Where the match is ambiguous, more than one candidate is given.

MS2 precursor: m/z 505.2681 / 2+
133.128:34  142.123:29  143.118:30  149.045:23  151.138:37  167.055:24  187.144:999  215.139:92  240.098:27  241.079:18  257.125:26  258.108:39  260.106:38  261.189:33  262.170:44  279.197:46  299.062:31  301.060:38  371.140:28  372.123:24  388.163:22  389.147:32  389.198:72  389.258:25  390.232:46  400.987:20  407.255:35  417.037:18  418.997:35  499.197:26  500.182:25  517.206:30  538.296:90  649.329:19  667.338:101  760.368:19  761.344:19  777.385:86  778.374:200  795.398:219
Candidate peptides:
1. TIQEMQQK[Label:2H(4)] 99%
Mods: a SILAC label on K8 | Chemical formula: C41H68[2H]4N12O15S | Precursor error: +0.5 ppm | Protein: Alpha-actinin-4 (ACTN4, O43707) | Position in protein: 324-331 | Protein's organism: Homo sapiens
Fragment annotation: a_2 = 187.144 | y_6 = 795.398 | y_6-NH3 = 778.374 | y_5 = 667.338 | b_2 = 215.139 | y_4 = 538.296 | y_6-H2O = 777.385 | y_6-H2O^2 = 389.198 | y_3-NH3 = 390.232 | y_2 = 279.197 | y_2-NH3 = 262.170 | int(QE) = 258.108 | int(MQ) = 260.106 | y_1 = 151.138 | y_3 = 407.255 | y_1-H2O = 133.128 | y_2-H2O = 261.189 | int(QEM) = 389.147 | int(QEMQ) = 517.206 | int(QEM-H2O) = 371.140 | int(QE-H2O) = 240.098 | int(QQ) = 257.125 | int(MQQ) = 388.163 | y_5-H2O = 649.329

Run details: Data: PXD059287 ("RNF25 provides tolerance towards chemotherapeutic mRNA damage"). organism=Homo sapiens. The protein sample was treated with trypsin for digestion. The instrument in this experiment was Q Exactive Plus; ions were fragmented by HCD.